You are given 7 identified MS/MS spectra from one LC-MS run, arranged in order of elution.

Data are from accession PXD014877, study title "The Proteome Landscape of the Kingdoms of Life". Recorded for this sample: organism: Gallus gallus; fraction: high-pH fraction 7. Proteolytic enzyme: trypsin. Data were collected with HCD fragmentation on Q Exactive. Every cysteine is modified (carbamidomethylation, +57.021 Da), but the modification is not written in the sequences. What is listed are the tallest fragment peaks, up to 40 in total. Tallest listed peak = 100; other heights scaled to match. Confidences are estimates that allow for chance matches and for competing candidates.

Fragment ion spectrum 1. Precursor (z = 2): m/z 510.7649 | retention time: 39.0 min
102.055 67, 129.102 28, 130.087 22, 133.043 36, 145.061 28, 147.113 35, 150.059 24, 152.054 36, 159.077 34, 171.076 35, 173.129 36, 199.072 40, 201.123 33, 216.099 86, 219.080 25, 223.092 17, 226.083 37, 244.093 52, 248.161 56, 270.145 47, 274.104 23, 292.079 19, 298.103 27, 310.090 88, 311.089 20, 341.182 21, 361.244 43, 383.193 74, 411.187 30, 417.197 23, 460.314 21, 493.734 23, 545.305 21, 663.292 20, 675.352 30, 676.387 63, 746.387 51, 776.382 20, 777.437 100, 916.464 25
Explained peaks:
* 147.113 = y1
* 248.161 = y2
* 361.244 = y3
* 460.314 = y4
* 676.387 = y6
* 777.437 = y7
* 244.093 = b2
* 129.102 = y1-H2O
* 130.087 = y1-NH3
* 226.083 = b2-H2O
* 216.099 = a2
* 417.197 = int TSEV
* 102.055 = immonium E
Top candidate: NETSEVITK
Match probability: 0.99
Monoisotopic mass: 1019.5135 Da | Explained intensity: 42% | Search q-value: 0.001 | Protein: Thioredoxin related transmembrane protein 4 (TMX4, A0A8V0Z5Y9) | Organism: Gallus gallus | Order not shown by the fragments: N1-E2, S4-E5

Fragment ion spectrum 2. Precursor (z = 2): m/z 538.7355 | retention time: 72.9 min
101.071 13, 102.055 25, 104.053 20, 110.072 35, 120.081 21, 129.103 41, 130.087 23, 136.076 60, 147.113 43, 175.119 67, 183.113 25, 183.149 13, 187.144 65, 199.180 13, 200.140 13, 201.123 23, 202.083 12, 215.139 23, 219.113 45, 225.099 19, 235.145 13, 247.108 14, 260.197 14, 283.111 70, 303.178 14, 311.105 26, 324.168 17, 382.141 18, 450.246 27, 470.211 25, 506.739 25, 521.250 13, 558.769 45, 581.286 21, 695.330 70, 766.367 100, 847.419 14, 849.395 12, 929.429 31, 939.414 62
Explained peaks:
* 175.119 = y1
* 303.178 = y2
* 450.246 = y3
* 581.286 = y4
* 695.330 = y5
* 766.367 = y6
* 929.429 = y7
* 311.105 = b2
* 382.141 = b3
* 247.108 = b2-CH4SO
* 283.111 = a2
* 506.739 = precursor-CH4SO++
* 101.071 = immonium Q
* 104.053 = immonium M
* 120.081 = immonium F
* 136.076 = immonium Y
Top candidate: M[+15.9949]YANMFQR
Match probability: 0.99
Monoisotopic mass: 1075.4579 Da | Explained intensity: 49% | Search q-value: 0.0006 | Order not shown by the fragments: none

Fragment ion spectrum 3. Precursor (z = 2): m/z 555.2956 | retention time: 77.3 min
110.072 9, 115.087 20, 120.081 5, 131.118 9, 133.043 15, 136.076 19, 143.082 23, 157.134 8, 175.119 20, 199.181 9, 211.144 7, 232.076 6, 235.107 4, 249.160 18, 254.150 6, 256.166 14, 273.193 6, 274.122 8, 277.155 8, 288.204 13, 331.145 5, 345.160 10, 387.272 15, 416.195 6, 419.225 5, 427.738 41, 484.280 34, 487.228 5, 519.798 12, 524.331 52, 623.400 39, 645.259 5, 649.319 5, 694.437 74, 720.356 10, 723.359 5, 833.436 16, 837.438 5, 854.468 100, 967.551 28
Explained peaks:
* 649.319 = y6
* 720.356 = y7
* 833.436 = y8
* 277.155 = b2
* 249.160 = a2
* 136.076 = immonium Y
Top candidate: LYLADVNSSK
Match probability: 0.90
Monoisotopic mass: 1108.5764 Da | Explained intensity: 11% | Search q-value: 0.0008 | Order not shown by the fragments: L1-Y2, D5-K10
Likely interfering peptide: AALCAVHVIR (2+), giving b2 143.082, y1 175.119, b3 256.166, y2 288.204, y3 387.272, b4 416.195, y4 524.331, y5 623.400, y6 694.437, b7 723.359, y7 854.468, y8 967.551

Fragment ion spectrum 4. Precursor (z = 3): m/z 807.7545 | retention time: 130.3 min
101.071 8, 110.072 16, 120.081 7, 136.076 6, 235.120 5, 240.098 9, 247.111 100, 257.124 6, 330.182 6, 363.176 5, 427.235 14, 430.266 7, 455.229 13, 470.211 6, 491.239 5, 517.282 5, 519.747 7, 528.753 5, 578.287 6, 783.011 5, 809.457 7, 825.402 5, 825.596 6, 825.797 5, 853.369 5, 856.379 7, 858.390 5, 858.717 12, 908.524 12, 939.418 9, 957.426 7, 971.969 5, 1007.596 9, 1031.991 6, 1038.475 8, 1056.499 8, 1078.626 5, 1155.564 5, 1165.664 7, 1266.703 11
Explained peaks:
* 430.266 = y4
* 809.457 = y7
* 908.524 = y8
* 1007.596 = y9
* 1078.626 = y10
* 1165.664 = y11
* 1266.703 = y12
* 856.379 = b9
* 957.426 = b10
* 1056.499 = b11
* 528.753 = b11++
* 1155.564 = b12
* 578.287 = b12++
* 939.418 = b10-H2O
* 470.211 = b10-H2O++
* 1038.475 = b11-H2O
* 519.747 = b11-H2O++
* 110.072 = immonium H
Top candidate: STSEHSAGVTVVTSAVVELHSPVK
Match probability: 0.90
Monoisotopic mass: 2420.2547 Da | Explained intensity: 37% | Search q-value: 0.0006 | Protein: Vacuolar protein sorting 13 homolog A (VPS13A, A0A8V0YYF0) | Organism: Gallus gallus | Order not shown by the fragments: S1-V9, E18-H20, S21-K24

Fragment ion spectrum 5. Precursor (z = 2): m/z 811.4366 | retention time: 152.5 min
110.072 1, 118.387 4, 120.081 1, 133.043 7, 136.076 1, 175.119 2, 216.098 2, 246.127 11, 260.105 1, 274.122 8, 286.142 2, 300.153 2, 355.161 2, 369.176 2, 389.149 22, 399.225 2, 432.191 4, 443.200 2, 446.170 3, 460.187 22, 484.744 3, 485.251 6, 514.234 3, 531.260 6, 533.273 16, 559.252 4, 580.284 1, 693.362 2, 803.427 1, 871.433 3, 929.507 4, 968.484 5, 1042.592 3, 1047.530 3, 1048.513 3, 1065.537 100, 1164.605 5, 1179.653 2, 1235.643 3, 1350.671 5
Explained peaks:
* 175.119 = y1
* 929.507 = y9
* 1042.592 = y10
* 1179.653 = y11
* 580.284 = b5
* 693.362 = b6
* 110.072 = immonium H
Top candidate: NSLQHLAADIVGEVR
Match probability: 0.90
Monoisotopic mass: 1620.8584 Da | Explained intensity: 6% | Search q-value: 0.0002 | Protein: Regulator of microtubule dynamics protein 3 (RMDN3, A0A8V0ZZC4) | Organism: Gallus gallus | Order not shown by the fragments: N1-Q4, A7-V14
Likely interfering peptide: CLDAVPPSAIDYFR (2+), giving b2 274.122, b3 389.149, b4 460.187, y3 485.251, b5 559.252, y7 871.433, y8 968.484, y9 1065.537, y10 1164.605, y11 1235.643, y12 1350.671

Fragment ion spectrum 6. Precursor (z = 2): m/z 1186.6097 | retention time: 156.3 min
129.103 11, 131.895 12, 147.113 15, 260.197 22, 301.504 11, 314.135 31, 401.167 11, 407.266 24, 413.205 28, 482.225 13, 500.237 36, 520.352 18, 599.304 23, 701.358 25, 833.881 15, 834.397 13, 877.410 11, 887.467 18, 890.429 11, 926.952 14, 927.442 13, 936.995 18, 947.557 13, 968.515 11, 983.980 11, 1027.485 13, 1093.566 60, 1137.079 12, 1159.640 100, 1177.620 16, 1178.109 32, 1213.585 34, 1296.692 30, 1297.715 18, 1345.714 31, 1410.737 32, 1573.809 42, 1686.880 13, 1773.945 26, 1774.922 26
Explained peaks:
* 147.113 = y1
* 260.197 = y2
* 407.266 = y3
* 520.352 = y4
* 947.557 = y8
* 1159.640 = y10
* 1296.692 = y11
* 1410.737 = y12
* 1573.809 = y13
* 1686.880 = y14
* 1773.945 = y15
* 887.467 = y15++
* 936.995 = y16++
* 1093.566 = y19++
* 1137.079 = y20++
* 500.237 = b5
* 599.304 = b6
* 1213.585 = b11
* 926.952 = b17++
* 129.103 = y1-H2O
* 482.225 = b5-H2O
* 1177.620 = precursor-H2O++
* 1178.109 = precursor-NH3++
* 314.135 = int PTD
* 401.167 = int SPTD
* 413.205 = int PTDV
Top candidate: VSPTDVSIYNHPDVQAELFIK
Match probability: 0.99
Monoisotopic mass: 2371.2060 Da | Explained intensity: 76% | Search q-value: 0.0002 | Protein: Nucleoporin 210 (NUP210, A0A8V1A6M1) | Organism: Gallus gallus | Order not shown by the fragments: P3-D5, P12-D13, V14-E17

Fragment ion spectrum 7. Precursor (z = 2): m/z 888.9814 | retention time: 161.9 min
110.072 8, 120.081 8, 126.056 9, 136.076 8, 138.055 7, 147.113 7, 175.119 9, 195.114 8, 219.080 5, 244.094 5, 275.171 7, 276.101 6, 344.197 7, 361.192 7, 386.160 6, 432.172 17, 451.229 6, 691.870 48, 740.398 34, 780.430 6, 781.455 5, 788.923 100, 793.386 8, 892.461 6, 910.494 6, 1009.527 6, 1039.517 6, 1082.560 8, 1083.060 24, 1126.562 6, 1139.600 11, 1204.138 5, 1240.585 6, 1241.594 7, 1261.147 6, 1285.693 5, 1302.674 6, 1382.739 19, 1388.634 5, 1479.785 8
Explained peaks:
* 147.113 = y1
* 275.171 = y2
* 1382.739 = y12
* 691.870 = y12++
* 1479.785 = y13
* 740.398 = y13++
* 788.923 = y14++
* 195.114 = int PP
Top candidate: VTPPPPVGLSEWIEQK
Match probability: 0.90
Monoisotopic mass: 1775.9458 Da | Explained intensity: 49% | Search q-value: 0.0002 | Order not shown by the fragments: V1-T2, P5-E14